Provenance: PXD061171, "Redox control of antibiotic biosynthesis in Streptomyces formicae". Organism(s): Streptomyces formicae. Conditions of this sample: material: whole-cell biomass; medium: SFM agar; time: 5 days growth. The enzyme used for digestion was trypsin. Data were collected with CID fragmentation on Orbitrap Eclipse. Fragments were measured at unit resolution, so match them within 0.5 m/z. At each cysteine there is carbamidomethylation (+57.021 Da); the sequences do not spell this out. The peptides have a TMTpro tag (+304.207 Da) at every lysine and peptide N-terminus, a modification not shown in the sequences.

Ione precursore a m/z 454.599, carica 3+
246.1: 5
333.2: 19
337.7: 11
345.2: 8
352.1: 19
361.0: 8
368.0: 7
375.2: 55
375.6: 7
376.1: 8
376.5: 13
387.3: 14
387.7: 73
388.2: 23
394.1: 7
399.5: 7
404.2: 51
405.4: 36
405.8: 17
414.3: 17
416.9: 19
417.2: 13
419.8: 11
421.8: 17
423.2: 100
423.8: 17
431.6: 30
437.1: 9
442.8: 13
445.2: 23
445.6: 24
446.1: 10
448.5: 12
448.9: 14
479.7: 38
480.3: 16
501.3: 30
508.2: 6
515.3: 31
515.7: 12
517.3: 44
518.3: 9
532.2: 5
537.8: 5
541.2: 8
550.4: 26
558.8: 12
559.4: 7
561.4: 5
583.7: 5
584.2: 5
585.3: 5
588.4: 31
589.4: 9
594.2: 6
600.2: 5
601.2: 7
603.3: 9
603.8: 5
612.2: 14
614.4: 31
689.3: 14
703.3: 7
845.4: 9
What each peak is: 246.1 -> y2, 333.2 -> y3, 404.2 -> y4, 517.3 -> y5, 588.4 -> y6, 501.3 -> y11^2, 532.2 -> b3, 703.3 -> b5, 845.4 -> b7, 423.2 -> b7^2, 479.7 -> b8^2, 515.3 -> b9^2, 558.8 -> b10^2, 561.4 -> a4, 448.9 -> parent-18^3, 518.3 -> y5 13C
Possible sequences:
* GGLGNAALASAR (confidence 99%)
Chemical formula: C51[13C]7H101N17[15N]2O18 | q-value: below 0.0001 | Residues the ladder does not order: G2-L3, G4-N5, A11-R12